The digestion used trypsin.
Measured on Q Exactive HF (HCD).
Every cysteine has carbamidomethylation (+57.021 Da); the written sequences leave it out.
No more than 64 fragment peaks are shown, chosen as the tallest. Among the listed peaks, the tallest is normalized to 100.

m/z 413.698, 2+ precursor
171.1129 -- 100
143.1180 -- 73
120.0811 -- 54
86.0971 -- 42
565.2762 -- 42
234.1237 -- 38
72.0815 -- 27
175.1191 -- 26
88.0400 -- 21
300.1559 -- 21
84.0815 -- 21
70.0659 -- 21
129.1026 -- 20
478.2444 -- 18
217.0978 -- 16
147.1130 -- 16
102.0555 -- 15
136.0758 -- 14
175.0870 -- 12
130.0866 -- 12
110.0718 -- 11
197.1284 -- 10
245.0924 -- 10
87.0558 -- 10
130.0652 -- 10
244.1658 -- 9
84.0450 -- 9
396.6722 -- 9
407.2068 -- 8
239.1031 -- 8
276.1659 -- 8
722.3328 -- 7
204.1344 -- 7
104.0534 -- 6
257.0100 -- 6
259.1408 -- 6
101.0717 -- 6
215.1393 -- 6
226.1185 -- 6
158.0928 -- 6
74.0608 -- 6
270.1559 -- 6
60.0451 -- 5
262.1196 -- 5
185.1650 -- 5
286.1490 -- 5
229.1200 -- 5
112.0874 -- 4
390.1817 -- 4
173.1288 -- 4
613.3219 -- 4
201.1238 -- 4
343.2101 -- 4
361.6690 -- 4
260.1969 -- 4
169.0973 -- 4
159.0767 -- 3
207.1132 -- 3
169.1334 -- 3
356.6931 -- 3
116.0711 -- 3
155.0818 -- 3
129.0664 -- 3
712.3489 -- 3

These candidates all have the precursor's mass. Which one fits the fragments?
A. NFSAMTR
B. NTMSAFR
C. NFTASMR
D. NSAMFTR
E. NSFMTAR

Selected: A, NFSAMTR.

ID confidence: 0.99
Annotated peaks: 120.08 is immonium F; 565.28 is y5; 234.12 is a2; 175.12 is y1; 478.24 is y4; 245.09 is b2-17; 87.06 is a1; 407.21 is y3; 276.17 is y2; 104.05 is immonium M; 259.14 is y2-17; 158.09 is y1-17; 74.06 is immonium T; 60.05 is immonium S; 262.12 is b2; 112.09 is immonium R-17; 390.18 is y3-17; 712.35 is y6